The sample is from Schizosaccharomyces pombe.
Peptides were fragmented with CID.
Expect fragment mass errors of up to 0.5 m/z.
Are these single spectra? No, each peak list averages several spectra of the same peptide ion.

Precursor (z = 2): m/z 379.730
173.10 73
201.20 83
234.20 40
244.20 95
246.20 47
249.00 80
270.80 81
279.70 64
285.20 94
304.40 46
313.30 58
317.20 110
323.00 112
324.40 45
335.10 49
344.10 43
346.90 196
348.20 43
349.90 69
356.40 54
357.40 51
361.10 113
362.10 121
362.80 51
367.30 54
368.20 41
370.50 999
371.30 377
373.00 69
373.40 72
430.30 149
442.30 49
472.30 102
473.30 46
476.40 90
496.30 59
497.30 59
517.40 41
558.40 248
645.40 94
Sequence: ISQLAAR
Match probability: 0.98
Calculated mass: 757.4446 Da; Matched intensity: 45%; Bonds covered: 5 of 6; Source protein: Coatomer subunit beta (sec26, Q9UUF7); Species: Schizosaccharomyces pombe; Stretches of unproven order: A6-R7
Fragment assignments:
  173.10 a2
  201.20 b2
  246.20 y2
  279.70 y5++
  317.20 y3
  370.50 precursor-H2O++
  430.30 y4
  442.30 b4
  496.30 b5-NH3
  558.40 y5
  645.40 y6